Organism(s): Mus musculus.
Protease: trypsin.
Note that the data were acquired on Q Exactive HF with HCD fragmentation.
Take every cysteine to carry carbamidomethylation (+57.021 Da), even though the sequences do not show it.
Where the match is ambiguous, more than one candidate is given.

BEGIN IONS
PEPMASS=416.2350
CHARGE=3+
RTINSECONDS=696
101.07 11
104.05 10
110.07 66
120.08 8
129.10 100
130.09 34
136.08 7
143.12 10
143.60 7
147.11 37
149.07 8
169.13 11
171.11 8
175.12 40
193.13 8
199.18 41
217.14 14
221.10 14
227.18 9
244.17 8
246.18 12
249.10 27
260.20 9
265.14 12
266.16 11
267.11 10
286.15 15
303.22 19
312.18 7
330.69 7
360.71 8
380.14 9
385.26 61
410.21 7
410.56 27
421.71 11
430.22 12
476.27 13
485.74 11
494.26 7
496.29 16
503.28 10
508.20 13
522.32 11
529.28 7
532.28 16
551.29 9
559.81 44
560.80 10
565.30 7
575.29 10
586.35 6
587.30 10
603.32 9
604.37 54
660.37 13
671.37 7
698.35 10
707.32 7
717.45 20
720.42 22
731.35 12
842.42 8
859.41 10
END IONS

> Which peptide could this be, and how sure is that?
KYRQPADQLK
Certainty: confident
Other candidates: n/a

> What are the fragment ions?
y1 147.11, y2 260.20, y4 503.28, y6 671.37, b7^2 430.22, b8^2 494.26, y1-H2O 129.10, y1-NH3 130.09, y9-NH3^2 551.29, b7-NH3 842.42, b7-NH3^2 421.71, b8-NH3^2 485.74, precursor-NH3^3 410.56, imm Q 101.07, imm Y 136.08

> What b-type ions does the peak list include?
b7 and b8.

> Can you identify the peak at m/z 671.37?
m/z: 671.37 | Ion: y6 | Description: the last 6 residues (PADQLK), charge 1+

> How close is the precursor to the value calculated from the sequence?
+0.2 ppm, based on a calculated m/z of 416.2349.

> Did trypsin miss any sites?
2; cleavage was missed after K1 and R3.